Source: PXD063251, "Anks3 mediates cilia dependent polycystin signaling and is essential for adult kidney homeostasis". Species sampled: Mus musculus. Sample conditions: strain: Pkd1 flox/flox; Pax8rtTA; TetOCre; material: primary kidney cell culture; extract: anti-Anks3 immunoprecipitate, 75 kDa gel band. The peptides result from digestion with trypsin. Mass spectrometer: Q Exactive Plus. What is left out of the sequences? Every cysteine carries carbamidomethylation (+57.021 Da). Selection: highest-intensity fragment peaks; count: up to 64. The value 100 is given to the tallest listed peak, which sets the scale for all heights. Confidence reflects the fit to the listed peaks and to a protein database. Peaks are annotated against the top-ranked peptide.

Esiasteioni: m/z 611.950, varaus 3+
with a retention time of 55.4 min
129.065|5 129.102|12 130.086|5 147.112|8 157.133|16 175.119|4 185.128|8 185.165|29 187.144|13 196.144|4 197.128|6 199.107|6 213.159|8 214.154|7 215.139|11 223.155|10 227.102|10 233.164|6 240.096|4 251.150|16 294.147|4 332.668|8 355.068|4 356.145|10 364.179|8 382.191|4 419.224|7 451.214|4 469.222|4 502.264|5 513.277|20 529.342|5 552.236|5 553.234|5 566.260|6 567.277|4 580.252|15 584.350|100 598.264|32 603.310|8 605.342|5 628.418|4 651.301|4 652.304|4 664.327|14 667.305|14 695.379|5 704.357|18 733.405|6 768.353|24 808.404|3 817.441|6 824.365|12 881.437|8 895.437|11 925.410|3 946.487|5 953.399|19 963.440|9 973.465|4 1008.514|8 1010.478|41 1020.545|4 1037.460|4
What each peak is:
147.112 → y1
419.224 → y4
566.260 → y5
667.305 → y6
768.353 → y7
881.437 → y8
1010.478 → y9
251.150 → b2
382.191 → b3
469.222 → b4
598.264 → b5
824.365 → b7
953.399 → b8
129.102 → y1-18
130.086 → y1-17
502.264 → y5-64
603.310 → y6-64
704.357 → y7-64
817.441 → y8-64
946.487 → y9-64
364.179 → b3-18
451.214 → b4-18
580.252 → b5-18
223.155 → a2
925.410 → a8
356.145 → int. EPE
Match: HIMSEPEEITTM[Oxidation]SGQK
Match confidence: 99%
Also possible: -
Molecular formula: C75H124N20O29S2 | Explained intensity: 45% | Organism: Mus musculus